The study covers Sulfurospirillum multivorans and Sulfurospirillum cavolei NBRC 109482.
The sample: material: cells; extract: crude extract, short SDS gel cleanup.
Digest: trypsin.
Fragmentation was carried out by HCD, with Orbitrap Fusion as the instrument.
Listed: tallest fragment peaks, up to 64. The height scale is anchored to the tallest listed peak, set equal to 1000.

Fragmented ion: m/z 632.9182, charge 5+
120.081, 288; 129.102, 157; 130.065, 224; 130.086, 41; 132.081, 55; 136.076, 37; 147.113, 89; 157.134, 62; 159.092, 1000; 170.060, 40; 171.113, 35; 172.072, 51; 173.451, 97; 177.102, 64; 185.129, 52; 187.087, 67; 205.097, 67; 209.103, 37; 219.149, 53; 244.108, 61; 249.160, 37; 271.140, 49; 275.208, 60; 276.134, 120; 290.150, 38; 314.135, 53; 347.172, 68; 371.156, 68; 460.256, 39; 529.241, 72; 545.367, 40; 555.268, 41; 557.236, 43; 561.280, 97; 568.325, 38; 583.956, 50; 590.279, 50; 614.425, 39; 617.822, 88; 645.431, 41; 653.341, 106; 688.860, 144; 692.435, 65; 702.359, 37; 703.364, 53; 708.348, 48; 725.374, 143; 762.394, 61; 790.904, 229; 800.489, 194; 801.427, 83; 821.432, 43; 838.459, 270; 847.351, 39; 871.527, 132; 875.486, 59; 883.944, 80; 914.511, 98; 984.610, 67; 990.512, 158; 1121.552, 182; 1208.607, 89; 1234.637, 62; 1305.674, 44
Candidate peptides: {"NGVFHVALPTDGWWGFAALMDDDEKIKK": 0.99}
Modified residues: none | Share of listed intensity explained: 72% | Cleavages seen: 18 of 27 | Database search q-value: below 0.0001 | Organism: Sulfurospirillum multivorans | Neutral mass: 3159.555 Da
Ions assigned: 147.113 y1 | 275.208 y2 | 645.431 y5 | 875.486 y7 | 990.512 y8 | 1121.552 y9 | 561.280 y9++ | 1234.637 y10 | 617.822 y10++ | 1305.674 y11 | 653.341 y11++ | 688.860 y12++ | 762.394 y13++ | 790.904 y14++ | 883.944 y15++ | 172.072 b2 | 271.140 b3 | 555.268 b5 | 725.374 b7 | 838.459 b8 | 1208.607 b12 | 129.102 y1-H2O | 130.086 y1-NH3 | 708.348 b7-NH3 | 821.432 b8-NH3 | 157.134 int(AL-CO) | 171.113 int(VA) | 177.102 int(GF-CO) | 185.129 int(AL) | 205.097 int(GF) | 244.108 int(GW) | 276.134 int(GFA) | 290.150 int(FAA) | 314.135 int(PTD) | 347.172 int(GFAA) | 371.156 int(PTDG) | 557.236 int(PTDGW) | 120.081 F immonium | 159.092 W immonium
Likely interfering peptide: FVGVGGQGVILAGEILAVAK, charge 3, m/z 633.38; its peaks: 460.256 b5 | 614.425 y6 | 702.359 b8 | 800.489 y8 | 801.427 b9 | 871.527 y9 | 914.511 b10 | 984.610 y10